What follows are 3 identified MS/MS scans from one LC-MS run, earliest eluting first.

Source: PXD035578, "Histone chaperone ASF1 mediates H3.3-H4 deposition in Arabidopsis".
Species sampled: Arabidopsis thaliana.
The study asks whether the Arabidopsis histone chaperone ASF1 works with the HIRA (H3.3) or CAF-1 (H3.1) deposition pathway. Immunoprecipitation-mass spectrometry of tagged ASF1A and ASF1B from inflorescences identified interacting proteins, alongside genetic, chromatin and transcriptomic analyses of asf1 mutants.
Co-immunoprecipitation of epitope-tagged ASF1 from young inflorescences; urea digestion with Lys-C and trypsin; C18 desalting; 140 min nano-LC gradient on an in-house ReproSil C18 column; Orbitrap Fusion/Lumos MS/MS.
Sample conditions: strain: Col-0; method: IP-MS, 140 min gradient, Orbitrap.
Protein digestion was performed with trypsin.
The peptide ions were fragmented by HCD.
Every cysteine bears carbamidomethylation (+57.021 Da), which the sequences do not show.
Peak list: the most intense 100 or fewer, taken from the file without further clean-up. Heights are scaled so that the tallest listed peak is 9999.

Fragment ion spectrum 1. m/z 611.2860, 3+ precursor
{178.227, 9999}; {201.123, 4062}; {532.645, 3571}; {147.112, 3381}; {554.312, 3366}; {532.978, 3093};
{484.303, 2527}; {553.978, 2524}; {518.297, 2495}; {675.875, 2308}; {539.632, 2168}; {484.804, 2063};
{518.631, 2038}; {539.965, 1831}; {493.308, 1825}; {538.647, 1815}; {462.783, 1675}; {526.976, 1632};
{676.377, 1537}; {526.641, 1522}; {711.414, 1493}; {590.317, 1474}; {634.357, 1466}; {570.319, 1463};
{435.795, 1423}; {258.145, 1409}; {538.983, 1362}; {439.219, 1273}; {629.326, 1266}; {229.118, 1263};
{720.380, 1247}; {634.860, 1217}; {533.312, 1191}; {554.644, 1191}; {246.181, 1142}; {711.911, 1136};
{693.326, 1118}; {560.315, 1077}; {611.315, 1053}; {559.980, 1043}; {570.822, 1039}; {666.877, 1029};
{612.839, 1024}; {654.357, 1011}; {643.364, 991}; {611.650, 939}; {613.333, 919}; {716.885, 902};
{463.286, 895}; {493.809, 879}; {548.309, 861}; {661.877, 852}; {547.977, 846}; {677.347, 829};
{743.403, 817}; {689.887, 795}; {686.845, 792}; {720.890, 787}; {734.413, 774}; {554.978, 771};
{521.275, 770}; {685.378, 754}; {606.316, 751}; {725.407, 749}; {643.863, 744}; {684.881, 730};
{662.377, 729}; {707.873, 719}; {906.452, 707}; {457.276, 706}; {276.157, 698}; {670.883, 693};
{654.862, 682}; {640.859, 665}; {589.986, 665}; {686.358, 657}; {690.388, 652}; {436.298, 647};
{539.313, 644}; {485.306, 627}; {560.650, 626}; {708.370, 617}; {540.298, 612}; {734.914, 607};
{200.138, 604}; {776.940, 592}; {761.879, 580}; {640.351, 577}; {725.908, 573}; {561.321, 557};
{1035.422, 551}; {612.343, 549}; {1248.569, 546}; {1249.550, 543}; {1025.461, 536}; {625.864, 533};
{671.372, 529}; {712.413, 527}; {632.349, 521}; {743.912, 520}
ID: VENLQSHDNNEIYEK
Match probability: 0.99
Identified fragments:
* 201.12 = a2
* 147.11 = y1
* 258.15 = y2-H2O
* 439.22 = y3
* 229.12 = b2
* 276.16 = y2

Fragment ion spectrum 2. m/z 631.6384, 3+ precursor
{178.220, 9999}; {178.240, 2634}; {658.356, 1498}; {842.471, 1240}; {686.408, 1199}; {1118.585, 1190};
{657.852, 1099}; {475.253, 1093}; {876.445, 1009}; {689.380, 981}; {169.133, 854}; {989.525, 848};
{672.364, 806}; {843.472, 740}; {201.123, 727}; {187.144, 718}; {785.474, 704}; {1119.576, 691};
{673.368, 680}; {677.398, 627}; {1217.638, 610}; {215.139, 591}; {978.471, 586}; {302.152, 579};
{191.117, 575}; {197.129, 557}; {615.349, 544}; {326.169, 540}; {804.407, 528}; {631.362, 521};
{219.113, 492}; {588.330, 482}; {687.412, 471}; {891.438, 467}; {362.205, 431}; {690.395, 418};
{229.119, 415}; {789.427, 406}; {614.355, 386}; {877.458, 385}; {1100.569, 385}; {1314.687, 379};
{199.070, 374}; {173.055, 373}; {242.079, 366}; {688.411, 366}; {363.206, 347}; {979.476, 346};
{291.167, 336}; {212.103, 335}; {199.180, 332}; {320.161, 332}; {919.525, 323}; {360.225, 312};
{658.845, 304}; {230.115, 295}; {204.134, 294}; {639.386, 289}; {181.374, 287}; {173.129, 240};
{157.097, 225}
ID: GDSGDFPVEISNRDLSGK
Match probability: 0.99
Identified fragments:
* 658.36 = y6-NH3
* 1118.59 = y10
* 657.85 = y12++
* 876.45 = y8
* 989.53 = y9
* 1217.64 = y11
* 326.17 = int. PVE
* 789.43 = y7
* 1100.57 = y10-H2O
* 1314.69 = y12
* 173.06 = b2
* 242.08 = b3-H2O
* 291.17 = y3
* 204.13 = y2
Apparently also in the isolation window: KTITLEVESSDTIDNVK, charge 3, m/z 631.33; its peaks: y3 360.23, y4 475.25, y5 588.33, b6 686.41, y6 689.38, b7 785.47, y7 804.41, y8 891.44, y9 978.47

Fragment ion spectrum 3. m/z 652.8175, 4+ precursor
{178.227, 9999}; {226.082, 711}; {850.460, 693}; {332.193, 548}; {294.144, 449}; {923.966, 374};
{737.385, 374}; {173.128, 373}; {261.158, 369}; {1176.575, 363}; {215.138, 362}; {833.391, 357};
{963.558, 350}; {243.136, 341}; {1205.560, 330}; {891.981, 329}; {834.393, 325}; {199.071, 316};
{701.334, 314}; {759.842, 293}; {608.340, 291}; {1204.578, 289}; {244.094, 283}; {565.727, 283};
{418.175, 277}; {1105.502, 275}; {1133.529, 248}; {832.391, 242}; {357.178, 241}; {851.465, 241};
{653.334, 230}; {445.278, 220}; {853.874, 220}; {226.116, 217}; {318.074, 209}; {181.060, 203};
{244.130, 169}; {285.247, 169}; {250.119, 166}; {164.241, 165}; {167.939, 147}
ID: ENLENYGAYHM(+15.99)GHLLLEYIANK
Match probability: 0.90
Identified fragments:
* 226.08 = b2-H2O
* 332.19 = y3
* 737.39 = y6
* 261.16 = y2
* 963.56 = y8
* 608.34 = y5
* 244.09 = b2
* 357.18 = b3
* 445.28 = y4
* 244.13 = y2-NH3